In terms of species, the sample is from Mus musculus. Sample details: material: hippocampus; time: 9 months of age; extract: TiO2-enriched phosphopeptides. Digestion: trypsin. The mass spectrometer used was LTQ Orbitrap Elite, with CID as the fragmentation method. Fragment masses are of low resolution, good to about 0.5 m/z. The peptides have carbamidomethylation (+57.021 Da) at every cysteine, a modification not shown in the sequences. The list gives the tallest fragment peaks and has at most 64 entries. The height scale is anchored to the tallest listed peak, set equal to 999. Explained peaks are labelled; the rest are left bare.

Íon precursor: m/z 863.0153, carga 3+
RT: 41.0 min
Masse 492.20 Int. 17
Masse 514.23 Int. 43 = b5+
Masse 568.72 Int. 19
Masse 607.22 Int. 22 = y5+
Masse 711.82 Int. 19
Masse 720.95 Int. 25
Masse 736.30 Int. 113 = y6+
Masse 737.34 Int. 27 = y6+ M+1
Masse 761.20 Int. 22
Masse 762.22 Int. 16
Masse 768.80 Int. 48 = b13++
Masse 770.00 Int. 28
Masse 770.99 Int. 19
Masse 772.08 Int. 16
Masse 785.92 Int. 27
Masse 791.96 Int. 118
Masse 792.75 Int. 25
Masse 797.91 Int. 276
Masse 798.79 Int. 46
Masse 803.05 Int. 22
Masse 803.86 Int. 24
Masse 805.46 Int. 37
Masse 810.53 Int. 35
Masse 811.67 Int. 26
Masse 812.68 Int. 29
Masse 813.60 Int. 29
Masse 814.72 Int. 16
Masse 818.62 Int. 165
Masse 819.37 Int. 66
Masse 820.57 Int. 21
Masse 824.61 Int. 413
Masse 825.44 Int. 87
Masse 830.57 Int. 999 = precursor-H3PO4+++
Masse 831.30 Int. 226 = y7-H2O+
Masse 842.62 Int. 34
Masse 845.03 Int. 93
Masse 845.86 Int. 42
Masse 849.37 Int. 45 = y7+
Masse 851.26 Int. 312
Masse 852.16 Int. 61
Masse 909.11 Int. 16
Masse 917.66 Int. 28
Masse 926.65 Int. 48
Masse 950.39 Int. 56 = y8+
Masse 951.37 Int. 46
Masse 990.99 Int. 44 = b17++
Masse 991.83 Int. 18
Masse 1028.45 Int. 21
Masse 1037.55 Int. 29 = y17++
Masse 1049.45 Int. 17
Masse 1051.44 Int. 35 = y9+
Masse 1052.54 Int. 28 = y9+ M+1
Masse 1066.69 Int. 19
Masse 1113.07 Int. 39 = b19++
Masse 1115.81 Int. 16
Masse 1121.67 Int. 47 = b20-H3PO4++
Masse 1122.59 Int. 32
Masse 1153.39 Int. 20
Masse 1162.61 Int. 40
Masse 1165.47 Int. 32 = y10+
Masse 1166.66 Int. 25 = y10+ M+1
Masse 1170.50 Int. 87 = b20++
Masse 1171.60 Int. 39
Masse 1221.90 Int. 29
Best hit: KNDGVKES[+79.9663]S[+79.9663]ESTNTTIEDEDTK - 0.60; or KNDGVKES[+79.9663]SES[+79.9663]TNTTIEDEDTK - 0.15; or KNDGVKESS[+79.9663]ES[+79.9663]TNTTIEDEDTK - 0.10